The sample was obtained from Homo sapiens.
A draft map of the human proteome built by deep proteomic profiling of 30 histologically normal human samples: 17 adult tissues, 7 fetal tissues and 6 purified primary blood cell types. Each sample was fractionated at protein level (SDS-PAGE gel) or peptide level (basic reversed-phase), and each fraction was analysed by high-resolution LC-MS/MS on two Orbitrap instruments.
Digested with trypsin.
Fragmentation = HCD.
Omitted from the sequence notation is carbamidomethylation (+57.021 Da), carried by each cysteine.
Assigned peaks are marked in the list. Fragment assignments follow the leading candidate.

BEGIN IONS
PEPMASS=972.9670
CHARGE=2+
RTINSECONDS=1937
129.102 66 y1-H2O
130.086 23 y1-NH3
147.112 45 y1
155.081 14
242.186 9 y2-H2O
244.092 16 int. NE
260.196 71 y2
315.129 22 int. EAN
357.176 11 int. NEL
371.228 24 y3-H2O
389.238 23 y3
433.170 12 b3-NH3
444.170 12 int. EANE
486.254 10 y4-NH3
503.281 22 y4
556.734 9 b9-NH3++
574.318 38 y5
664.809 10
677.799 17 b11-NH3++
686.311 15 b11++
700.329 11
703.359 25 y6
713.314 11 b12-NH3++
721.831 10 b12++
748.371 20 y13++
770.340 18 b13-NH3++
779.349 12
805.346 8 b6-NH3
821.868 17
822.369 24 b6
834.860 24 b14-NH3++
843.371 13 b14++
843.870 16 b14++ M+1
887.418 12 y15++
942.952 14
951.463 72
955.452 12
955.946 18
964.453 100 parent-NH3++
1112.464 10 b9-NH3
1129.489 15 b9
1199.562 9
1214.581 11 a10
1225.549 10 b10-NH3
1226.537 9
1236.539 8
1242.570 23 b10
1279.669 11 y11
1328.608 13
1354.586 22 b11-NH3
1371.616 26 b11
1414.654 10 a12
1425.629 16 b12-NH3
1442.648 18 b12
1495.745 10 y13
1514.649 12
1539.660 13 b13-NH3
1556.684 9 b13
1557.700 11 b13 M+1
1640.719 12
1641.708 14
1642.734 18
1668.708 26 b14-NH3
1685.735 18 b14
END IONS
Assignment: [Carbamyl]-KYDTDRSGYIEANELK [confident, 99%]
Calculated monoisotopic mass: 1943.9225 Da | Precursor error: -1.6 ppm | Bond coverage: 11 of 15 | Protein: Calretinin (CALB2, P22676) | Taxon: Homo sapiens | Neutral mass: 1943.919 Da | Residues whose order the peaks leave open: Y2-D3, T4-D5, S7-Y9